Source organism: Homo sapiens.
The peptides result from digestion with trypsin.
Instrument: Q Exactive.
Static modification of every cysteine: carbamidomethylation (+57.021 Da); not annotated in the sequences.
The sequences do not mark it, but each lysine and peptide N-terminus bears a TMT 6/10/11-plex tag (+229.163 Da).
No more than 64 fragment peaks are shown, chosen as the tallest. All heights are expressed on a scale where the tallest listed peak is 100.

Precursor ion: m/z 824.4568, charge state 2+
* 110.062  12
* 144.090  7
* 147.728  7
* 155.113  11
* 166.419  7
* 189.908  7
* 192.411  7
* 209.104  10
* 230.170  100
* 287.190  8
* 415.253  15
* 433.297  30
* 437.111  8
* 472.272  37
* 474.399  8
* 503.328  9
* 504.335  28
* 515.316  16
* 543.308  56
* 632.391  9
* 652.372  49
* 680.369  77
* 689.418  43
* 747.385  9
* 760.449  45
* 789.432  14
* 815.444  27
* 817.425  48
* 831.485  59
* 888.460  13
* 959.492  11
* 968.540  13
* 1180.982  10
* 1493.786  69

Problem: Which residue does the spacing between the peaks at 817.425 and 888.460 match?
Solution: Observed 71.035, residue mass 71.037, matched to alanine (A).

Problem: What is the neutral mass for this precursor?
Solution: 1646.899 Da, i.e. (m/z − 1.00728) × 2.

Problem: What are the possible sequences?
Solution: GQGAHHAAGQAGK
Estimated probability: 99%
Alternatives: none in contention

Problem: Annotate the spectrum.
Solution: 433.297 -> y2, 504.335 -> y3, 632.391 -> y4, 689.418 -> y5, 760.449 -> y6, 831.485 -> y7, 968.540 -> y8, 287.190 -> b1, 415.253 -> b2, 472.272 -> b3, 543.308 -> b4, 680.369 -> b5, 817.425 -> b6, 888.460 -> b7, 959.492 -> b8, 515.316 -> a4, 652.372 -> a5, 789.432 -> a6, 815.444 -> parent-H2O++, 209.104 -> int AH, 230.170 -> cleaved tag

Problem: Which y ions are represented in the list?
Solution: y2, y3, y4, y5, y6, y7 and y8.

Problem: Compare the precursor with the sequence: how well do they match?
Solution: A theoretical m/z of 824.4576 puts the error at -1.0 ppm.

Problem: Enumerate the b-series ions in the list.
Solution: b1, b2, b3, b4, b5, b6, b7 and b8.